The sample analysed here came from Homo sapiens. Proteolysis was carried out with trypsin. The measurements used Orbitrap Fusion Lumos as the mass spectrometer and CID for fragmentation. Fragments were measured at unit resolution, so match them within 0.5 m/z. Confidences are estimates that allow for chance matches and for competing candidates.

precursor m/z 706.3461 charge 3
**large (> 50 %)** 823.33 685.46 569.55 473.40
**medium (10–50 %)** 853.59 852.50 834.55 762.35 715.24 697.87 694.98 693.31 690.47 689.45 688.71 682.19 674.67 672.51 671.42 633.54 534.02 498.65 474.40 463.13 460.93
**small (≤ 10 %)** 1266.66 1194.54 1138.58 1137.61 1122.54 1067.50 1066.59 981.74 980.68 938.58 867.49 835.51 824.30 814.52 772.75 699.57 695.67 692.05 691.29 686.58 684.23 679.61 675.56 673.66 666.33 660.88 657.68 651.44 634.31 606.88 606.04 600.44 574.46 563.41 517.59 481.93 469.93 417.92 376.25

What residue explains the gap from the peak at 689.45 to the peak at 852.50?
The peaks are 163.05 apart, matching tyrosine (Y) with residue mass 163.06.

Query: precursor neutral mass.
Using (m/z − 1.00728) × 3, the mass is 2116.016 Da.

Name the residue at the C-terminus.
The residue is lysine (K).

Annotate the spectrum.
376.25 -> y1 +K(+229.16) | 473.40 -> y2 +P | 574.46 -> y3 +T | 689.45 -> y4 +D | 852.50 -> y5 +Y | 980.68 -> y6 +Q | 693.31 -> b4 | 867.49 -> b6 +SS | 938.58 -> b7 +A | 469.93 -> b7(2+) | 1066.59 -> b8 +Q | 534.02 -> b8(2+) | 1137.61 -> b9 +A | 569.55 -> b9(2+) | 633.54 -> b10(2+) +Q | 715.24 -> b11(2+) +Y | 823.33 -> b13(2+) +DT | 671.42 -> y4-H2O | 834.55 -> y5-H2O | 762.35 -> b5-H2O | 460.93 -> b7-H2O(2+) | 474.40 -> y2+i | 690.47 -> y4+i | 853.59 -> y5+i | 1067.50 -> b8+i

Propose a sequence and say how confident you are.
  (+229.16)-TDSC(+57.02)SSAQAQYDTPK(+229.16)	0.99